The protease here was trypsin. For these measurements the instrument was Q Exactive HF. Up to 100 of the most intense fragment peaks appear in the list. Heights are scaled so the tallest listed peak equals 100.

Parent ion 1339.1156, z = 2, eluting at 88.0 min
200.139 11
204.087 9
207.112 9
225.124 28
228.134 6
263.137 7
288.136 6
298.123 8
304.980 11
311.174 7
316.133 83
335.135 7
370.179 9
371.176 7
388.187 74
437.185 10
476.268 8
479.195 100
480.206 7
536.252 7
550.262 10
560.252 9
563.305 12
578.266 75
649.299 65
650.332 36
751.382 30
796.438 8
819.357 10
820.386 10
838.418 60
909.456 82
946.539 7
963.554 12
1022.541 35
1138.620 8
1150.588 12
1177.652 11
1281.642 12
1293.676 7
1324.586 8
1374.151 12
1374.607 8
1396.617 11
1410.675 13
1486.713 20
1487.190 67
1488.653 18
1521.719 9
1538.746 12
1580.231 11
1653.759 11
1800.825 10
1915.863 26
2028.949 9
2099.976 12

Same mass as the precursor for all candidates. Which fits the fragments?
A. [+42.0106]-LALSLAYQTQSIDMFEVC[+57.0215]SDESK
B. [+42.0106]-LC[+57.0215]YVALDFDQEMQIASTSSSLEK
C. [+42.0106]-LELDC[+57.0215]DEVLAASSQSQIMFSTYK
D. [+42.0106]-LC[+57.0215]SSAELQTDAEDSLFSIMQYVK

Candidate B. b and y ions matched: 0 for A, 21 for B, 0 for C and 1 for D.

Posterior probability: 90%
Peak identities: b3 at 479.195 | b2 at 316.133 | y9 at 909.456 | b4 at 578.266 | b5 at 649.299 | y8 at 838.418 | y6 at 650.332 | y10 at 1022.541 | y7 at 751.382 | y17 at 1915.863 | y13 at 1410.675 | y11 at 1150.588 | y12 at 1281.642 | y19 at 2099.976 | y14 at 1538.746 | y5 at 563.305 | y15 at 1653.759 | b11 at 1396.617 | y16 at 1800.825 | y14-NH3 at 1521.719 | y18 at 2028.949 | b4-H2O at 560.252 | b2-H2O at 298.123 | y4 at 476.268 | internal-YV at 263.137 | a2 at 288.136